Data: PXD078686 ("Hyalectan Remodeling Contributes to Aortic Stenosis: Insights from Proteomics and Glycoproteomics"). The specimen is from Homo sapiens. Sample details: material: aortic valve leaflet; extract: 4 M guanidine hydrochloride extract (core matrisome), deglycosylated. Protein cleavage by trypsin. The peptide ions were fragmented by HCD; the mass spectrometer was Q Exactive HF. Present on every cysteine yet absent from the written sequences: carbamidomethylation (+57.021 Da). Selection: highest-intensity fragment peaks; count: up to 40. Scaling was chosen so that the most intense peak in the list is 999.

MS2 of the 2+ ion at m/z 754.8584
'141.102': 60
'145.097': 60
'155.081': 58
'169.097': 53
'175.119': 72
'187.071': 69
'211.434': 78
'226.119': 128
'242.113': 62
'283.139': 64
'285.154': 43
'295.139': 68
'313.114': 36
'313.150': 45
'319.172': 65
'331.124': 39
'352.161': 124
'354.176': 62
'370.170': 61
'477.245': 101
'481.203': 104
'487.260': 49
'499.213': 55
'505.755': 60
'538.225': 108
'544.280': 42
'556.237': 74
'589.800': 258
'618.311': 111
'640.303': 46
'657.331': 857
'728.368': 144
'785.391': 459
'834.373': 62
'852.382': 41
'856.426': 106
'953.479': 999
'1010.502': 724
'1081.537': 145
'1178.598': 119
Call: TLPQGGSSGPAHDER
Confidence: 45%
Also possible: ELEEETNAFNRR with an M+1 precursor (5%)
Different peptides fit this precursor.
Precursor neutral mass: 1507.702 Da
Assigned peaks (best match): 175.12 -> y1 +R | 728.37 -> b8 | 785.39 -> b9 +G | 953.48 -> b11 +PA | 226.12 -> int GPA